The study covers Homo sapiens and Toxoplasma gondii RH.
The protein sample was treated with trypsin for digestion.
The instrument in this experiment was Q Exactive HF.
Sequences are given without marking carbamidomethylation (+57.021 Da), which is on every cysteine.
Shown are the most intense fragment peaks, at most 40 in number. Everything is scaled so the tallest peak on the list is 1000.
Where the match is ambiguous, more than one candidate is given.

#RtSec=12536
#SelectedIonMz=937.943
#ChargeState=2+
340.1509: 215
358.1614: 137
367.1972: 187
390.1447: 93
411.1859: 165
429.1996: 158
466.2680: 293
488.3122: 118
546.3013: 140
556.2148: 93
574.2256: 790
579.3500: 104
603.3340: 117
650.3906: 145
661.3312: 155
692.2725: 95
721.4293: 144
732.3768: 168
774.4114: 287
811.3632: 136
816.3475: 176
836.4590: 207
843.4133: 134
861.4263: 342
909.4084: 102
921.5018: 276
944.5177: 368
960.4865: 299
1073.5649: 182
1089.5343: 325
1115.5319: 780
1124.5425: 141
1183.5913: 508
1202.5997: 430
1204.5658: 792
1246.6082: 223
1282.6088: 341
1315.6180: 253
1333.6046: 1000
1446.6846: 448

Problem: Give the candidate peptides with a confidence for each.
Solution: ELDALEDEVEEDVLEK [very strong]

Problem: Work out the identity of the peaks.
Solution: 340.1509 is b3-H2O, 358.1614 is b3, 411.1859 is b4-H2O, 429.1996 is b4, 488.3122 is y4, 603.3340 is y5, 732.3768 is y6, 843.4133 is y7-H2O, 861.4263 is y7, 960.4865 is y8, 1089.5343 is y9, 1204.5658 is y10, 1333.6046 is y11, 1446.6846 is y12